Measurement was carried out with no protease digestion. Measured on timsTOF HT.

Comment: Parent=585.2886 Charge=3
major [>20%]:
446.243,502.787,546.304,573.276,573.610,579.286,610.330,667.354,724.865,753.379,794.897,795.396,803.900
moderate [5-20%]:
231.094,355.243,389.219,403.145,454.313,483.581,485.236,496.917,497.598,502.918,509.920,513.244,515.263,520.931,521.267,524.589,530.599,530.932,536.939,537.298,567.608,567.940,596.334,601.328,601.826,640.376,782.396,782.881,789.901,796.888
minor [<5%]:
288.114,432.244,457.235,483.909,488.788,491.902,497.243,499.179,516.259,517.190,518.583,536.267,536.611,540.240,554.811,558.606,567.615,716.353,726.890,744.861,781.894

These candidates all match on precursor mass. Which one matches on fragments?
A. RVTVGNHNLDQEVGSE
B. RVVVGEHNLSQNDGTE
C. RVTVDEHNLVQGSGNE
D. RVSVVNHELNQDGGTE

Best fit: B
Ion types: b and y; matched: 1 for A, 12 for B, 1 for C and 3 for D.

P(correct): 99%
Ions assigned: 355.243 -> b3, 454.313 -> b4, 640.376 -> b6, 389.219 -> b7²⁺, 446.243 -> b8²⁺, 502.787 -> b9²⁺, 546.304 -> b10²⁺, 610.330 -> b11²⁺, 667.354 -> b12²⁺, 724.865 -> b13²⁺, 753.379 -> b14²⁺, 803.900 -> b15²⁺, 231.094 -> y2-H2O, 288.114 -> y3-H2O, 403.145 -> y4-H2O, 517.190 -> y5-H2O, 537.298 -> b10-H2O²⁺, 601.328 -> b11-H2O²⁺, 601.826 -> b11-NH3²⁺, 716.353 -> b13-NH3²⁺, 744.861 -> b14-NH3²⁺, 794.897 -> b15-H2O²⁺, 795.396 -> b15-NH3²⁺, 579.286 -> prec-H2O³⁺